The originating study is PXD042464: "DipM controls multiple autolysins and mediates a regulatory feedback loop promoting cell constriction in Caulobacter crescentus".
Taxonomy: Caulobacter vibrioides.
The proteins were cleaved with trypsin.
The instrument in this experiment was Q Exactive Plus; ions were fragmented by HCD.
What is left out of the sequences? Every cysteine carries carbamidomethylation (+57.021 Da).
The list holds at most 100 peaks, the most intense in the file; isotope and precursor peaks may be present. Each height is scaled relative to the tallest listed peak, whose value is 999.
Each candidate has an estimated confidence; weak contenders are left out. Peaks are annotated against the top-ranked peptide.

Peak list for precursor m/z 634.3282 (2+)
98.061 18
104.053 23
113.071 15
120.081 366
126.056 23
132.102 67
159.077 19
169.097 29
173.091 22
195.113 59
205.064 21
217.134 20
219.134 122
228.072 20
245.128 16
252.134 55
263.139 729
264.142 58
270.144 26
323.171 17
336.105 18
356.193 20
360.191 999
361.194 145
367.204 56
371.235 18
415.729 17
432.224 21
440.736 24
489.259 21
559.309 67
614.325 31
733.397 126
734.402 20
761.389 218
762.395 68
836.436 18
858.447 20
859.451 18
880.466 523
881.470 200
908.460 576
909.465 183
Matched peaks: 120.08 [imm F], 195.11 [int. PP], 245.13 [y2-18], 263.14 [y2], 264.14 [y2+i], 360.19 [y3], 361.19 [y3+i], 371.24 [b3], 614.33 [b5], 733.40 [a6], 734.40 [a6+i], 761.39 [b6], 762.40 [b6+i], 880.47 [a7], 881.47 [a7+i], 908.46 [b7], 909.47 [b7+i]
Candidates:
* TLRENFFPPF 99%
Elemental formula: C62H86N14O15
Calculated monoisotopic mass: 1266.6397 Da
Mass error: +1.7 ppm
Explained intensity: 84%
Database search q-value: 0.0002
Species: Caulobacter vibrioides
Observed mass: 1266.642 Da
Order taken from the database: T1-R3, E4-N5, P9-F10